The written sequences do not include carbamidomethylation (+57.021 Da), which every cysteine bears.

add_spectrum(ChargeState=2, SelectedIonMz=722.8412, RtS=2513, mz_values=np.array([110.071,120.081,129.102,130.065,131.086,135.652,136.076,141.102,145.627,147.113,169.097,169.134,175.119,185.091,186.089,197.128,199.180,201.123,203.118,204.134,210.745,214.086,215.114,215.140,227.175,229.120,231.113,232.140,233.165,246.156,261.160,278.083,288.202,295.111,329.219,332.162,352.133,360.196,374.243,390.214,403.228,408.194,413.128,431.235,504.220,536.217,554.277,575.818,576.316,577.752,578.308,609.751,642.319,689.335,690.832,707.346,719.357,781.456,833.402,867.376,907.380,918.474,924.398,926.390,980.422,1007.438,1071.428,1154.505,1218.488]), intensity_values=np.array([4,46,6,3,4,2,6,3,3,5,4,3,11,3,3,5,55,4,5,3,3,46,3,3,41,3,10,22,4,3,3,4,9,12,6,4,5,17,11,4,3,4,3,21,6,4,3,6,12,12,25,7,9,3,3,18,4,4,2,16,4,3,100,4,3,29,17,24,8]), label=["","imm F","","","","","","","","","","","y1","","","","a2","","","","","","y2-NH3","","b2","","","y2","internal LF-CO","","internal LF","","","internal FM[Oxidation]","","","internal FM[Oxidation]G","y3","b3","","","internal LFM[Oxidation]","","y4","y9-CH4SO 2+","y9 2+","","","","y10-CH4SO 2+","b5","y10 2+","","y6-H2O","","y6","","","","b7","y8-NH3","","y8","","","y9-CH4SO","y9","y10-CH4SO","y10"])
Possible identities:
1. LLFM[Oxidation]GCEFAQGR | firm, 99%
Molecular formula: C63H97N17O18S2; Precursor error: +2.7 ppm; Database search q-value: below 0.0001; Residues whose order the peaks leave open: none

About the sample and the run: For digestion, trypsin was used. Fragmentation: HCD; instrument: Q Exactive.